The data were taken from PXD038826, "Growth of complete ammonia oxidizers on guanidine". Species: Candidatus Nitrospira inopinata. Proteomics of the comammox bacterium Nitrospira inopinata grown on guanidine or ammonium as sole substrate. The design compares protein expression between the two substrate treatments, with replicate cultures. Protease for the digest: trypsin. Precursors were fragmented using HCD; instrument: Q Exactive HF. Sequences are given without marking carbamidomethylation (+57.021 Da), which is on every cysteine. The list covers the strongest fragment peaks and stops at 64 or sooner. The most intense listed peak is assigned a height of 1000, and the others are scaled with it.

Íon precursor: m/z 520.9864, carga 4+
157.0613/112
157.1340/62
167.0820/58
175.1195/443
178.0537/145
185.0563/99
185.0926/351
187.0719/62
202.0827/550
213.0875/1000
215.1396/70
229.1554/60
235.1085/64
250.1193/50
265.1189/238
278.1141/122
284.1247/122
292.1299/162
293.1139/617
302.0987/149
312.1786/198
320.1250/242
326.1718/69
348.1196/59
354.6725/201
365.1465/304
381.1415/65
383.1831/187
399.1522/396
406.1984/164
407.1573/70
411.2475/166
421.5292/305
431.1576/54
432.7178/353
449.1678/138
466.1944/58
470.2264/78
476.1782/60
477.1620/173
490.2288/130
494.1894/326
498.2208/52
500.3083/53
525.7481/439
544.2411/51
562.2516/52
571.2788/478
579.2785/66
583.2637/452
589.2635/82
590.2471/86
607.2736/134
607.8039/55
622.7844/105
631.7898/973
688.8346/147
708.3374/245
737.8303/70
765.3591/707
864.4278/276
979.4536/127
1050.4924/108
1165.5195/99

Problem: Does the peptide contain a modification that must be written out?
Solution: No modification to report.

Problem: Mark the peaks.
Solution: internal PD (213.0875) | y_11(2+) (631.7898) | y_6 (765.3591) | internal YE (293.1139) | b_2 (202.0827) | y_4 (571.2788) | y_10(2+) (583.2637) | y_1 (175.1195) | y_9(2+) (525.7481) | internal DPDA (399.1522) | y_7(2+) (432.7178) | internal PD-CO (185.0926) | b_4 (494.1894) | y_11(3+) (421.5292) | b_3 (365.1465) | y_7 (864.4278) | y_5 (708.3374) | internal YE-CO (265.1189) | y_5(2+) (354.6725) | y_2 (312.1786) | y_6(2+) (383.1831) | b_4-NH3 (477.1620) | y_3 (411.2475) | internal YEL (406.1984) | internal DAD (302.0987) | b_5 (607.2736) | y_8(2+) (490.2288) | y_8 (979.4536) | internal PDA (284.1247) | internal NY (278.1141) | y_9 (1050.4924) | y_11-H2O(2+) (622.7844) | b_2-NH3 (185.0563) | y_10 (1165.5195) | b_5-NH3 (590.2471) | b_5-H2O (589.2635) | y_13(2+) (737.8303) | internal NYE (407.1573) | internal LPD (326.1718) | a_5 (579.2785) | internal DA (187.0719) | b_4-H2O (476.1782) | b_3-NH3 (348.1196) | a_4 (466.1944) | internal PDADV (498.2208) | internal NY-CO (250.1193)

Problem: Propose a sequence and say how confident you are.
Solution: SNYELPDPDADVGHCVHR, probability 0.99

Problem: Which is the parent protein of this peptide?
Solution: Exo-alpha-sialidase (NITINOP_1529, A0A0S4KTI6), residues 224 to 241.

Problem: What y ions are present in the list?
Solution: y1, y2, y3, y4, y5, y6, y7, y8, y9, y10, y11 and y13.